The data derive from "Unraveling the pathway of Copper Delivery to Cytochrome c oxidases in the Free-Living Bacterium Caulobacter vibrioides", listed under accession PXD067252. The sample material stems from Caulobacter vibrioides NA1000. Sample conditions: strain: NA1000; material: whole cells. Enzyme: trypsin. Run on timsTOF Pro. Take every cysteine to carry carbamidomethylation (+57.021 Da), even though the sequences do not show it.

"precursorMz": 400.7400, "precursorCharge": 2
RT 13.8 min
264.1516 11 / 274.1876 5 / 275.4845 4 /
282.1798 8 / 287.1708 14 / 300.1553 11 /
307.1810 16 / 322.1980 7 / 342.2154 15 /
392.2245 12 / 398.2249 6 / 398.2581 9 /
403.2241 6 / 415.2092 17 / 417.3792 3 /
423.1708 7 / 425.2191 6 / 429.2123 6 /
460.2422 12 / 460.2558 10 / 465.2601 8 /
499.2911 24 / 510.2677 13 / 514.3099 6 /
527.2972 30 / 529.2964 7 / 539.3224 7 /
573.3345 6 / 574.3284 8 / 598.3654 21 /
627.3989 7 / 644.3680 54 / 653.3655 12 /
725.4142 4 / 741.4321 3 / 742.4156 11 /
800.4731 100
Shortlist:
* RALGEVR: 95%
Formula: C33H61N13O10; Monoisotopic mass: 799.4664 Da; Precursor mass error: -1.2 ppm; Explained intensity: 55%; Bonds covered: 5 of 6; Protein: Sensor protein DivL (divL, Q9RQQ9); Taxon: Caulobacter vibrioides
Peak identities:
b5++	264.1516
y2	274.1876
y5++	287.1708
int LGE	300.1553
p-NH3++	392.2245
b4	398.2581
y3	403.2241
y4	460.2558
b5-NH3	510.2677
b5	527.2972
y5	573.3345
y6	644.3680
p	800.4731